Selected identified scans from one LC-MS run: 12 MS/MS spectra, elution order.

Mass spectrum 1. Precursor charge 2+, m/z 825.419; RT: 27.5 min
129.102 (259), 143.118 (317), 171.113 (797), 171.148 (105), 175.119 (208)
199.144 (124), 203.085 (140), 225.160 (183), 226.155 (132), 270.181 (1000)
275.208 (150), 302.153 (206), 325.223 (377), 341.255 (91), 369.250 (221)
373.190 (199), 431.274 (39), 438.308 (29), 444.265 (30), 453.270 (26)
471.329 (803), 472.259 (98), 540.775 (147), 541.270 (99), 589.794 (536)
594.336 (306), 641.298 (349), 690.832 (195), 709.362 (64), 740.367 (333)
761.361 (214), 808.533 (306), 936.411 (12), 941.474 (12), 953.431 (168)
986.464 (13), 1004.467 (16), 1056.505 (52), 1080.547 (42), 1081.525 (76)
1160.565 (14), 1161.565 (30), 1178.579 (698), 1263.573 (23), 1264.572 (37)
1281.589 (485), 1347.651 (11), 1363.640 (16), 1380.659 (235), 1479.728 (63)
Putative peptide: AVVVCPKDEDYKQR
ID confidence: 0.99
Modifications: none
Explained intensity: 72%
Bonds covered: 11 of 13
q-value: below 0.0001
Protein match: Heterogeneous nuclear ribonucleoprotein U (Hnrnpu, Q8VEK3)
Organism: Mus musculus
Peak identities:
ion	m/z
b(3)	270.18
b(2)	171.11
y(9)	1178.58
y(9)²⁺	589.79
y(10)	1281.59
y(10)²⁺	641.30
y(12)²⁺	740.37
a(2)	143.12
y(4)	594.34
y(11)	1380.66
b(4)	369.25
y(1)	175.12
int(VVC)	302.15
y(11)²⁺	690.83
y(7)	953.43
int(VC)	203.09
int(PK)	226.16
int(VV)	199.14
int(VV-CO)	171.15
y(8)²⁺	541.27
b(5)	472.26
a(4)	341.26
y(8)	1081.53
y(5)	709.36
y(12)	1479.73
b(10)	1056.51
y(3)	431.27
y(10)-NH3	1264.57
a(5)	444.27
y(10)-H2O	1263.57
y(11)-NH3	1363.64
y(9)-H2O	1160.57
y(7)-NH3	936.41
b(9)	941.47
b(12)	1347.65

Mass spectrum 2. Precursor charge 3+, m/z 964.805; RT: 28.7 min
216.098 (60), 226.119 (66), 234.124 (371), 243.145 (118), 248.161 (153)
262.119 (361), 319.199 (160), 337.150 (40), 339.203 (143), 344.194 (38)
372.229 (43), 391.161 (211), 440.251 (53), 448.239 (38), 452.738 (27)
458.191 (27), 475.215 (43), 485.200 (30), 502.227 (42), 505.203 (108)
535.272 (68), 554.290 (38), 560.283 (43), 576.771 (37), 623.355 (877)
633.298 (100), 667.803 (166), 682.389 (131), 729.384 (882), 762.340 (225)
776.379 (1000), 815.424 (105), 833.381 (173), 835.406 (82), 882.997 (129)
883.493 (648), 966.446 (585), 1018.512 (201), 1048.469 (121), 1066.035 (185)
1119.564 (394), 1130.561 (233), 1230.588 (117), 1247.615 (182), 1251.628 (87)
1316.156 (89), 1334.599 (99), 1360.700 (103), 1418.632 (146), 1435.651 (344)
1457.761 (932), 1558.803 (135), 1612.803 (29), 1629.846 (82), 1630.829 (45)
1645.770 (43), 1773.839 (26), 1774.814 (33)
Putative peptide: NFENKEAQSSQATPLQTNKPGSSEATK
ID confidence: 0.99
Modifications: none
Explained intensity: 76%
Bonds covered: 20 of 26
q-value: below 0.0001
Protein match: 5'-3' exoribonuclease 1 (Xrn1, P97789)
Organism: Mus musculus
Peak identities:
ion	m/z
y(8)	776.38
y(14)	1457.76
y(14)²⁺	729.38
y(11)	1119.56
a(2)	234.12
b(2)	262.12
b(13)	1435.65
y(22)²⁺	1130.56
b(6)	762.34
b(3)	391.16
y(10)	1018.51
y(21)²⁺	1066.04
y(12)	1247.62
b(7)	833.38
b(12)²⁺	667.80
y(3)	319.20
y(2)	248.16
b(13)-NH3	1418.63
int(PLQ)	339.20
y(15)	1558.80
int(PLQTNK)	682.39
b(9)	1048.47
int(NK)	243.15
y(12)-NH3	1230.59
b(4)	505.20
y(16)²⁺	815.42
y(13)	1360.70
b(5)	633.30
b(12)	1334.60
y(25)²⁺	1316.16
y(24)²⁺	1251.63
y(16)	1629.85
y(5)	535.27
int(QS)	216.10
int(TPLQ)	440.25
y(11)²⁺	560.28
b(15)	1645.77
int(PLQTN)	554.29
y(4)	448.24
int(TNK)	344.19
y(16)-NH3	1612.80
int(PGSSE)	458.19
y(9)²⁺	452.74
b(16)	1773.84

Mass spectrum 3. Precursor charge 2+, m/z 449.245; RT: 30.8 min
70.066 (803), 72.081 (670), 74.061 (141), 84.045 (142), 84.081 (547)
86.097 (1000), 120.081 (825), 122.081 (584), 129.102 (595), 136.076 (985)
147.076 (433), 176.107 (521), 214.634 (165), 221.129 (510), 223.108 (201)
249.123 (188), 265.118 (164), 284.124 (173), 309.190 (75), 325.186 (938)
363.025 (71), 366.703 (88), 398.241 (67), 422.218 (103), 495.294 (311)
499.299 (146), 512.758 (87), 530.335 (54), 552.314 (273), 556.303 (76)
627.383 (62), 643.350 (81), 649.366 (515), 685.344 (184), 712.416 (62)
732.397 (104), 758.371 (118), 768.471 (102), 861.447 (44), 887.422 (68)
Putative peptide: FTPGPPGPK
ID confidence: 0.99
Modifications: none
Explained intensity: 48%
Bonds covered: 4 of 8
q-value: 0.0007
Protein match: Structural maintenance of chromosomes flexible hinge domain-containing protein 1 (Smchd1, Q6P5D8)
Organism: Mus musculus
Peak identities:
ion	m/z
y(7)²⁺	325.19
F immonium	120.08
P immonium	70.07
y(1)-H2O	129.10
K-NH3 immonium	84.08
y(7)	649.37
a(2)	221.13
y(5)	495.29
y(6)	552.31
b(2)	249.12
T immonium	74.06
y(8)-H2O	732.40
y(8)-H2O²⁺	366.70
y(4)	398.24

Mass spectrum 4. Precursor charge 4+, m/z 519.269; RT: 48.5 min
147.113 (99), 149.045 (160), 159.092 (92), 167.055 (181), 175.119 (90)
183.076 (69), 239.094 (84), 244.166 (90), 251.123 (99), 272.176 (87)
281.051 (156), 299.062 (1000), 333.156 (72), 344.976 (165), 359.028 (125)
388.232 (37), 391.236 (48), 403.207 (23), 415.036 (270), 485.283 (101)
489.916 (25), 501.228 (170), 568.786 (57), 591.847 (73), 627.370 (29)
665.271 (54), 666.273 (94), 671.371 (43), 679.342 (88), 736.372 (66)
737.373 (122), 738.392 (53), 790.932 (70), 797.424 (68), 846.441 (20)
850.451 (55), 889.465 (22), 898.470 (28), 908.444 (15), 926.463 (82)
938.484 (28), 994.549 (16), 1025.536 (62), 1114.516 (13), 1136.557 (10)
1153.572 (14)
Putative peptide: MFSQSELEKQKDIYLSK
ID confidence: 0.90
Modifications: none
Explained intensity: 9%
Bonds covered: 5 of 16
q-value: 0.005
Protein match: S100P-binding protein (S100pbp, Q9D5K4)
Organism: Mus musculus
Peak identities:
ion	m/z
a(2)	251.12
y(1)	147.11
y(13)²⁺	790.93
y(6)	738.39
y(15)²⁺	898.47
y(15)-H2O²⁺	889.47
y(14)-NH3²⁺	846.44
y(8)	994.55

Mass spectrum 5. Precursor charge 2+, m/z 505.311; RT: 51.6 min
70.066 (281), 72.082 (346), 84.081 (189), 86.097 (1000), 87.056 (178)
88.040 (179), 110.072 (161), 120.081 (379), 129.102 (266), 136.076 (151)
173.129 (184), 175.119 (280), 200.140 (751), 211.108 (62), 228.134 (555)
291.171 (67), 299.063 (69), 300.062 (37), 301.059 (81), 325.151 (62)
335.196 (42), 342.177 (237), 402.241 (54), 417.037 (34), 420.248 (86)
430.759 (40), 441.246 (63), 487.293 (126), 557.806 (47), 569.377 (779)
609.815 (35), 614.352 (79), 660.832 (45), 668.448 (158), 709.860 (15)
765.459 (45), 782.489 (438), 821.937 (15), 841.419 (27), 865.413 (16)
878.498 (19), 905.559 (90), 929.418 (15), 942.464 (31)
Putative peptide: NLNVPVVVR
ID confidence: 0.99
Modifications: none
Explained intensity: 67%
Bonds covered: 4 of 8
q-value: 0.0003
Protein match: Pleckstrin homology domain-containing family A member 7 (Plekha7, Q3UIL6)
Organism: Mus musculus
Peak identities:
ion	m/z
L/I immonium	86.10
y(5)	569.38
a(2)	200.14
b(2)	228.13
y(7)	782.49
V immonium	72.08
P immonium	70.07
y(1)	175.12
b(3)	342.18
a(1)	87.06
y(6)	668.45
b(4)	441.25
b(3)-NH3	325.15
b(2)-NH3	211.11
y(7)-NH3	765.46

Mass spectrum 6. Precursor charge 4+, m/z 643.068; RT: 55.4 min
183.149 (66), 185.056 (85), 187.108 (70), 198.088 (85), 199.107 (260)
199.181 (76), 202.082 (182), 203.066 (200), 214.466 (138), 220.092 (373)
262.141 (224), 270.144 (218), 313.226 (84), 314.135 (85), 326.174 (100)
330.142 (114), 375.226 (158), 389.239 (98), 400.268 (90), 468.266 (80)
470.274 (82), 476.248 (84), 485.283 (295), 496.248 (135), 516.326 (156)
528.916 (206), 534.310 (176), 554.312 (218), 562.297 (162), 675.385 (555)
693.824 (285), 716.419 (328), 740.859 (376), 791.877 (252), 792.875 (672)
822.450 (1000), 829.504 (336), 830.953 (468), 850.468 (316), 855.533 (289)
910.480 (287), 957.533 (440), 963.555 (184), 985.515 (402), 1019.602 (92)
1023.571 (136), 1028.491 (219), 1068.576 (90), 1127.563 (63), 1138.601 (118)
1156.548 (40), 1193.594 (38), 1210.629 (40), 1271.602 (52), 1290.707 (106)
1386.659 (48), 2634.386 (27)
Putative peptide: RYELLFYPTDGSVEMHDVKNR
ID confidence: 0.90
Modifications: none
Explained intensity: 34%
Bonds covered: 9 of 20
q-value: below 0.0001
Protein match: Nucleoside diphosphate kinase homolog 7 (Nme7, Q9QXL8)
Organism: Mus musculus
Peak identities:
ion	m/z
b(6)	822.45
y(14)²⁺	792.88
b(5)	675.39
b(7)	985.52
y(12)²⁺	693.82
y(8)	1028.49
y(14)³⁺	528.92
b(4)	562.30
y(4)	516.33
int(PTD)	314.14
y(9)	1127.56
y(11)	1271.60
y(12)	1386.66
Probably co-isolated: SNQQLVDIIEK, charge 2, m/z 643.85; its peaks: b(2) 202.08, b(3) 330.14, y(3) 389.24, y(6) 716.42, y(7) 829.50

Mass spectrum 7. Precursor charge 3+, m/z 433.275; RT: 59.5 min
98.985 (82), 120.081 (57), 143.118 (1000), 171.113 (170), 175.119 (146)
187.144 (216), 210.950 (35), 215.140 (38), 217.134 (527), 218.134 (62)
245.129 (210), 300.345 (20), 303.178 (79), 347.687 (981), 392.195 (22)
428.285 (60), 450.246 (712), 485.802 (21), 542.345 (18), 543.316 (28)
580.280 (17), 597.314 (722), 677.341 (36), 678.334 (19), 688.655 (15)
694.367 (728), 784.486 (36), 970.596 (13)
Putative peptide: TLLSVLKDPIAK
ID confidence: 0.90
Modifications: none
Explained intensity: 6%
Bonds covered: 4 of 11
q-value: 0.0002
Protein match: Developmental pluripotency-associated protein 3 (Dppa3, Q8QZY3)
Organism: Mus musculus
Peak identities:
ion	m/z
a(2)	187.14
y(4)	428.29
b(2)	215.14
y(5)	543.32
y(9)²⁺	485.80
y(10)²⁺	542.35
y(9)	970.60

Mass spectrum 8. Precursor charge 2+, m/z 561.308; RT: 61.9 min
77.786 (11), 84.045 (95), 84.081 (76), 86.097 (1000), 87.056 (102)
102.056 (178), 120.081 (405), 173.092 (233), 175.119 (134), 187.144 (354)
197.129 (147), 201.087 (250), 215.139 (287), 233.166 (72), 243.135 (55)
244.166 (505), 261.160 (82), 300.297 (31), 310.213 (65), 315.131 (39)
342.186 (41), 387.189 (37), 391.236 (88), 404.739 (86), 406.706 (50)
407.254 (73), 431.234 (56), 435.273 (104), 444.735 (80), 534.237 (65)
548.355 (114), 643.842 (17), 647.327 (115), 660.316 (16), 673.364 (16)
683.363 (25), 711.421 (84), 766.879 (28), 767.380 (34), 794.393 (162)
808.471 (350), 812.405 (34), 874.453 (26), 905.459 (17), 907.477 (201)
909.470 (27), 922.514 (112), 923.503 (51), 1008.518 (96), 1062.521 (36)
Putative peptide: ITLFLEEEK
ID confidence: 0.99
Modifications: none
Explained intensity: 55%
Bonds covered: 5 of 8
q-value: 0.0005
Protein match: Anillin (Anln, Q8K298)
Organism: Mus musculus
Peak identities:
ion	m/z
L/I immonium	86.10
F immonium	120.08
a(2)	187.14
b(2)	215.14
y(7)	907.48
E immonium	102.06
y(6)	794.39
b(2)-H2O	197.13
y(5)	647.33
y(8)	1008.52
E-H2O immonium	84.05
int(LF)	261.16
K-NH3 immonium	84.08
int(LF-CO)	233.17
y(4)	534.24
b(3)-H2O	310.21
int(LE)	243.14
y(3)-H2O	387.19

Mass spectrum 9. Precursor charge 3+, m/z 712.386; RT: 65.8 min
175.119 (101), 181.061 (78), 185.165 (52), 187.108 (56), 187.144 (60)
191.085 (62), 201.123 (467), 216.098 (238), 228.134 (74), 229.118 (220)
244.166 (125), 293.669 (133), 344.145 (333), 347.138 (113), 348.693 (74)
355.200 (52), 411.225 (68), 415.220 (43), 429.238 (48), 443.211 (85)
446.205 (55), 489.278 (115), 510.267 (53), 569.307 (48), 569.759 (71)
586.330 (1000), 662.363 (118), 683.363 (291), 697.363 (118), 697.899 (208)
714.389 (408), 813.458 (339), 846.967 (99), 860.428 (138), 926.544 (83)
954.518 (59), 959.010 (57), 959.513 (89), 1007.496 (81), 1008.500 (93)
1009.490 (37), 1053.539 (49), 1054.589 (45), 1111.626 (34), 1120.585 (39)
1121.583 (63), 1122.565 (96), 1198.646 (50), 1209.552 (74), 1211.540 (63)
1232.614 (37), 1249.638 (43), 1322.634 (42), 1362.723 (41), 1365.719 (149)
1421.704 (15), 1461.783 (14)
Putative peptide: DLDVITIPSKDVVMVHEPK
ID confidence: 0.99
Modifications: none
Explained intensity: 31%
Bonds covered: 9 of 18
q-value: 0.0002
Protein match: Kinesin-like protein KIF2A (Kif2a, P28740)
Organism: Mus musculus
Peak identities:
ion	m/z
a(2)	201.12
b(3)	344.15
y(12)²⁺	683.36
b(2)	229.12
y(12)	1365.72
y(2)	244.17
y(15)²⁺	846.97
b(4)	443.21
y(7)-H2O²⁺	411.23
b(9)	954.52
y(3)²⁺	187.11
y(4)	510.27
y(3)-H2O	355.20
y(9)	1053.54
a(4)	415.22
y(13)-NH3	1461.78

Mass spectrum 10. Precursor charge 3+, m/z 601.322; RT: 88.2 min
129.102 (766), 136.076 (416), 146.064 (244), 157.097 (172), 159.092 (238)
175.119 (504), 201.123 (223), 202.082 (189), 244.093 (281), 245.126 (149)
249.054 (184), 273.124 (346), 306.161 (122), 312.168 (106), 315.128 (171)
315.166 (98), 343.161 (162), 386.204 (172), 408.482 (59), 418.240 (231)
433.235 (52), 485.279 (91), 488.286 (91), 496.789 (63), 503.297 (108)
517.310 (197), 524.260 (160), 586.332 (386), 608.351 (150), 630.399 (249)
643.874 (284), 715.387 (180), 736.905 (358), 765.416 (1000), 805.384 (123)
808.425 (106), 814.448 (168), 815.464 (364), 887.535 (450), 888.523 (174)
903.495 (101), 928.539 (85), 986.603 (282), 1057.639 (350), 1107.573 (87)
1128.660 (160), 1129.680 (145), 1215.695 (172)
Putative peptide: (+42.01)-MVGGEASAAVEKLVSGVR
ID confidence: 0.99
Modifications: acetylation on the N-terminus
Explained intensity: 60%
Bonds covered: 12 of 17
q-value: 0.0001
Protein match: CDKN2AIP N-terminal-like protein (Cdkn2aipnl, Q9D211)
Organism: Mus musculus
Peak identities:
ion	m/z
y(16)²⁺	765.42
int(VG-CO)	129.10
y(1)	175.12
y(8)	887.54
y(15)²⁺	736.91
y(10)	1057.64
b(2)	273.12
y(13)²⁺	643.87
y(9)	986.60
int(GGE)	244.09
y(6)	630.40
a(1)	146.06
y(4)	418.24
y(5)	517.31
y(12)	1215.70
int(VG)	157.10
int(GGEA)	315.13
int(VGGE)	343.16
y(11)	1128.66
y(12)²⁺	608.35

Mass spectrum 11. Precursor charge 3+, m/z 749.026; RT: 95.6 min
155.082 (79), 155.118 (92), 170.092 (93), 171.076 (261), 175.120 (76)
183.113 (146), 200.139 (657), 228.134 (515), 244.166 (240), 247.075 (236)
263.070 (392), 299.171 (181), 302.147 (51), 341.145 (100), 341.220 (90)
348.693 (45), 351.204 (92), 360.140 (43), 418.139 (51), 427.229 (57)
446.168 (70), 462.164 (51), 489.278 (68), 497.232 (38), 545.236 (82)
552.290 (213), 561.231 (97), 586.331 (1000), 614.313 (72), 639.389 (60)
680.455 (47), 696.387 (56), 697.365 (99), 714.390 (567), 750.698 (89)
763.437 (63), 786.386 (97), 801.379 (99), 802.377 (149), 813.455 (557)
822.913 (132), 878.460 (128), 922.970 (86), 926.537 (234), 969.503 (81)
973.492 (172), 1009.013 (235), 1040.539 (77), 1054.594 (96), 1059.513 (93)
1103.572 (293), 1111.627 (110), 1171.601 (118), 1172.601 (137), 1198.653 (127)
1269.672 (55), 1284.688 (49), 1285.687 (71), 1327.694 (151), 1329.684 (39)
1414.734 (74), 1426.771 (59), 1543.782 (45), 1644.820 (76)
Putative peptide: NMGDLFGPFYPQDYAATLPK
ID confidence: 0.90
Modifications: none
Explained intensity: 10%
Bonds covered: 5 of 19
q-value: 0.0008
Protein match: Transcription factor 20 (Tcf20, Q9EPQ8)
Organism: Mus musculus
Peak identities:
ion	m/z
y(10)	1103.57
y(2)	244.17
y(10)²⁺	552.29
y(8)	878.46
y(7)	763.44
b(4)	418.14

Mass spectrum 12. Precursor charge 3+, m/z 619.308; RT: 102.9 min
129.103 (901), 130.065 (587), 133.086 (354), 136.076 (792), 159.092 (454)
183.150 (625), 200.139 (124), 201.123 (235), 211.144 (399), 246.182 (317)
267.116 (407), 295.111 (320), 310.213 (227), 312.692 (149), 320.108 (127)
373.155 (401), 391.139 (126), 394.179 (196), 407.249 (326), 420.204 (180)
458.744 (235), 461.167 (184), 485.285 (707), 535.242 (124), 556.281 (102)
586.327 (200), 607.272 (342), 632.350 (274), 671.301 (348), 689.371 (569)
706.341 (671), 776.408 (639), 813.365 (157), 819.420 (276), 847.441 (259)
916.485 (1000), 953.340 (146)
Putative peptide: MYVFGGWVPLVMDDVK
ID confidence: 0.90
Modifications: none
Explained intensity: 48%
Bonds covered: 7 of 15
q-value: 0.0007
Protein match: Host cell factor 1 (Hcfc1, Q61191)
Organism: Mus musculus
Peak identities:
ion	m/z
y(8)	916.49
y(1)-H2O	129.10
Y immonium	136.08
y(6)	706.34
W immonium	159.09
a(2)	267.12
y(5)	607.27
b(2)	295.11
y(2)	246.18
y(7)	819.42
y(8)²⁺	458.74
int(VPL)	310.21
b(3)	394.18
int(VMDD)	461.17
int(PLVMD)	556.28

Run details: organism=Mus musculus. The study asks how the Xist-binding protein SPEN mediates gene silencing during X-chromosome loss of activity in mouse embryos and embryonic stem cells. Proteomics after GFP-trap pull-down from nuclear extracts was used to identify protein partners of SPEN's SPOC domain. Sample details: material: nuclear extract; extract: GFP-trap immunoprecipitate. Proteins were subjected to digestion with trypsin. Spectra from Q Exactive HF-X, fragmentation method HCD.